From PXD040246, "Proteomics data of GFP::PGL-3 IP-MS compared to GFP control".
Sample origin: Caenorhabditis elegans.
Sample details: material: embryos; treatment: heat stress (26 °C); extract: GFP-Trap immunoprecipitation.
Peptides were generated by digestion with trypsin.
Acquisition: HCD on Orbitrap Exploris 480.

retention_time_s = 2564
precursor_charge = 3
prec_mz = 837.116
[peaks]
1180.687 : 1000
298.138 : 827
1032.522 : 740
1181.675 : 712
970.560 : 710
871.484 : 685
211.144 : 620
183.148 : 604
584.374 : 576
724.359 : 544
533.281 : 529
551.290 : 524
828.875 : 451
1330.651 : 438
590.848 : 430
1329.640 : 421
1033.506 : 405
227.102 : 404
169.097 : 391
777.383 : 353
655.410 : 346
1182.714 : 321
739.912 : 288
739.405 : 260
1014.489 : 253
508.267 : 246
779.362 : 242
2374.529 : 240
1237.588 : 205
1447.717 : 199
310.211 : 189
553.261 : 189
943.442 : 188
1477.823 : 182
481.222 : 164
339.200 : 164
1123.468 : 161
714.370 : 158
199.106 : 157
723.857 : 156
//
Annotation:
| m/z | ion |
|---|---|
| 584.374 | y(5)+ |
| 655.410 | y(6)+ |
| 871.484 | y(8)+ |
| 970.560 | y(9)+ |
| 1180.687 | y(11)+ |
| 590.848 | y(11)++ |
| 1477.823 | y(14)+ |
| 739.405 | y(14)++ |
| 551.290 | b(5)+ |
| 777.383 | b(7)+ |
| 1329.640 | b(13)+ |
| 533.281 | b(5)-H2O+ |
| 1014.489 | b(10)-H2O+ |
| 169.097 | internal-AP |
| 183.148 | internal-PI-CO |
| 199.106 | internal-PE-CO |
| 211.144 | internal-PI |
| 227.102 | internal-PE |
| 298.138 | internal-PAE |
| 310.211 | internal-PIV |
| 339.200 | internal-PLQ |
| 553.261 | internal-PSAPAE |
| 739.912 | y(14)++ isotope |
| 1330.651 | b(13)+ isotope |
Best candidate: NVHTVPEPSAPAEPIVSEAPLQVK, high
PTMs: none | Molecular formula: C112H181N29O36 | Theoretical neutral mass: 2508.3224 Da | Matched intensity: 67% | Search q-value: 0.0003 | Measured neutral mass: 2508.326 Da